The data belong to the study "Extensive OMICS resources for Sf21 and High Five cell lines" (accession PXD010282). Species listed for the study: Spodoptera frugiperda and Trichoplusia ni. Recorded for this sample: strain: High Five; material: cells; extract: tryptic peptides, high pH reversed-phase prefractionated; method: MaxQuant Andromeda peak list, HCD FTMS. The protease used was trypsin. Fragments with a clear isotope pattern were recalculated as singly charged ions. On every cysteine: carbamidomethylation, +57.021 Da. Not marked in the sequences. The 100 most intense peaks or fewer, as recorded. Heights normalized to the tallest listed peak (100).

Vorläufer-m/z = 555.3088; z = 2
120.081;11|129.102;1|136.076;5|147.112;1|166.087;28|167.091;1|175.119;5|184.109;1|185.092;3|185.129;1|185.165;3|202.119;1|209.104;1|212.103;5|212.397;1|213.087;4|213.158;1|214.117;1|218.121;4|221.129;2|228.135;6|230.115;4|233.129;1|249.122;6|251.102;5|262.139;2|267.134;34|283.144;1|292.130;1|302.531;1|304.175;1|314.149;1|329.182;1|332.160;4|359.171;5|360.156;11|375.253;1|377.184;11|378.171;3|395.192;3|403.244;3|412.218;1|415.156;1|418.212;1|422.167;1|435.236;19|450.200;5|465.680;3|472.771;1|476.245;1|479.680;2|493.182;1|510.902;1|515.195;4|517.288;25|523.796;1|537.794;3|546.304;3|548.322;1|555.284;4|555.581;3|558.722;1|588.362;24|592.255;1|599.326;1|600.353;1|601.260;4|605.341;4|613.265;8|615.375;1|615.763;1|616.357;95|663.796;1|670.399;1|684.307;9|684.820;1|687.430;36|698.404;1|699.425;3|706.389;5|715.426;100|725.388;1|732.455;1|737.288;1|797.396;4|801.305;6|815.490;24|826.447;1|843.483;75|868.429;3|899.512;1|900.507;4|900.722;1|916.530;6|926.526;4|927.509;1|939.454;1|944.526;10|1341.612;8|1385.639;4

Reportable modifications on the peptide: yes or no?
No reportable modification.

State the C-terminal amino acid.
Phenylalanine, F.

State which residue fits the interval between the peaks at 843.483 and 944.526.
The residue matching the gap of 101.043 is threonine (T), residue mass 101.048.

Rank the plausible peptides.
1. RFVNVVQTF: 0.99

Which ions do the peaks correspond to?
120.081 = imm(F) | 166.087 = y1 | 167.091 = y1 iso1 | 202.119 = int QT-CO | 212.103 = int QT-H2O | 214.117 = int VN | 228.135 = int VQ | 230.115 = int QT | 249.122 = y2-H2O | 267.134 = y2 | 304.175 = b2 | 329.182 = int VQT | 375.253 = a3 | 377.184 = y3-H2O | 395.192 = y3 | 403.244 = b3 | 472.771 = b8²⁺ | 517.288 = b4 | 546.304 = precursor-H2O²⁺ | 588.362 = a5 | 599.326 = b5-NH3 | 616.357 = b5 | 687.430 = a6 | 698.404 = b6-NH3 | 715.426 = b6 | 815.490 = a7 | 843.483 = b7 | 926.526 = b8-H2O | 927.509 = b8-NH3 | 944.526 = b8

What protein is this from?
Ribosomal protein S30 (Q962Q1, Spodoptera frugiperda), residues 113 to 121 (not unique: other genes encoding it, 2).

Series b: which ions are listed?
b2, b3, b4, b5, b6, b7 and b8.

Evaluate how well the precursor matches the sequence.
The mass error is +0.1 ppm, as the calculated m/z is 555.3087.

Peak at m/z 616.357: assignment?
Peak at m/z 616.357, assigned b5: the first 5 residues (RFVNV), charge 1+.